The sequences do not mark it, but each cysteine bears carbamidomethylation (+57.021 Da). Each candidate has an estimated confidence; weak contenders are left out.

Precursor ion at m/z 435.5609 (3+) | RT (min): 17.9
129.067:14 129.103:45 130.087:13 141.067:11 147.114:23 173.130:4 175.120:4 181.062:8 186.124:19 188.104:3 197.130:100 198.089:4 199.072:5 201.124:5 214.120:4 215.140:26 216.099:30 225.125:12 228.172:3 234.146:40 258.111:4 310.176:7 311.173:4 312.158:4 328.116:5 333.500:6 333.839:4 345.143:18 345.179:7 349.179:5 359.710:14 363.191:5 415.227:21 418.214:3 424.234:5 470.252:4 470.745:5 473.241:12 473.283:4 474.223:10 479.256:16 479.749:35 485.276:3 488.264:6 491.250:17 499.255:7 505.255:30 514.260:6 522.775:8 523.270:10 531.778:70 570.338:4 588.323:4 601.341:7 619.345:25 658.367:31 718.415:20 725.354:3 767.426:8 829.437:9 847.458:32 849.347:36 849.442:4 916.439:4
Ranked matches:
1. ELSQEVKQESK (0.99)
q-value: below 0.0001; Taxon: Trichoplusia ni; Observed mass: 1303.661 Da; Order taken from the database: none
Fragment matches: 147.11 y1 +K, 234.15 y2 +S, 363.19 y3 +E, 491.25 y4 +Q, 619.35 y5 +K, 310.18 y5++, 718.42 y6 +V, 359.71 y6++, 847.46 y7 +E, 424.23 y7++, 488.26 y8++ +Q, 531.78 y9++ +S, 588.32 y10++ +L, 129.10 y1-H2O, 130.09 y1-NH3, 345.18 y3-H2O, 473.24 y4-H2O, 474.22 y4-NH3, 601.34 y5-H2O, 415.23 y7-H2O++, 479.26 y8-H2O++, 479.75 y8-NH3++, 522.78 y9-H2O++, 523.27 y9-NH3++, 225.13 b2-H2O, 312.16 b3-H2O, 215.14 a2, 173.13 int. LS-CO, 188.10 int. SQ-CO, 198.09 int. SQ-H2O, 201.12 int. LS, 216.10 int. SQ, 228.17 int. VK, 258.11 int. QE, 345.14 int. SQE, 485.28 int. QEVK

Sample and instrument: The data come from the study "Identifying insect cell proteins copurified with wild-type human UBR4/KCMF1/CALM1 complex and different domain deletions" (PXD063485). Sample: Trichoplusia ni. Human UBR4/KCMF1/CALM1 E4 ubiquitin ligase complexes (wild type and deletions of the KCMF1 ZZ-DZB domain, the UBR4 BS2 domain or the UBR4 UBL domain) were purified from insect cells. LC-MS identified insect proteins that copurify with the complexes, looking for proteins lost on domain deletion. Digests with three proteases were used to map the native N-termini of the copurified proteins. Each run is a combined search result covering several complex variants. The digesting enzyme was trypsin. Instrument: Orbitrap Exploris 480 (fragmentation by HCD).